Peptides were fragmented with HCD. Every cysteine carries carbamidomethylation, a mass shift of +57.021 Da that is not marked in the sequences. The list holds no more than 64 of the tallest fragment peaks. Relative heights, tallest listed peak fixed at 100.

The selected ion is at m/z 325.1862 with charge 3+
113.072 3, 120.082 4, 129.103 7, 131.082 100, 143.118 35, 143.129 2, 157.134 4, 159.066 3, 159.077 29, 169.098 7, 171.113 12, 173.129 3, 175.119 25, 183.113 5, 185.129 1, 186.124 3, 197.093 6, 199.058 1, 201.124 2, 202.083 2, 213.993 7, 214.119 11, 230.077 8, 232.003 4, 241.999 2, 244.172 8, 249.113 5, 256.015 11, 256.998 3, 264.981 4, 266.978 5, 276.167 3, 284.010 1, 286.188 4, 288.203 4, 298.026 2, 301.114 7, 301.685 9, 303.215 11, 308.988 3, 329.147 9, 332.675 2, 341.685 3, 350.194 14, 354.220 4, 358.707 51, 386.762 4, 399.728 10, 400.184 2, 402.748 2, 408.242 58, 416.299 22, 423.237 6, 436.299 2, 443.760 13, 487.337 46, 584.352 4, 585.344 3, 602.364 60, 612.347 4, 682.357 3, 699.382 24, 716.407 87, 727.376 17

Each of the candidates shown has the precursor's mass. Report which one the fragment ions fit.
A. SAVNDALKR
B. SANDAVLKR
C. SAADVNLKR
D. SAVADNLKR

Answer: A, SAVNDALKR. The number of matched b and y ions is 12 for A, 6 for B, 6 for C and 8 for D.

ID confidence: high
Marked peaks: y1+ 175.119 | y2+ 303.215 | y3+ 416.299 | y4+ 487.337 | y4++ 244.172 | y5+ 602.364 | y5++ 301.685 | y6+ 716.407 | y6++ 358.707 | y7++ 408.242 | y8++ 443.760 | b2+ 159.077 | y2-NH3+ 286.188 | y5-H2O+ 584.352 | y6-NH3+ 699.382 | y6-NH3++ 350.194 | y7-NH3++ 399.728 | a2+ 131.082 | internal AV-CO 143.118 | internal AL-CO 157.134 | internal AV 171.113 | internal AL 185.129 | internal VN-CO 186.124 | internal ND-CO 202.083 | internal VN 214.119 | internal ND 230.077 | internal NDA 301.114 | internal VND 329.147 | internal AVND 400.184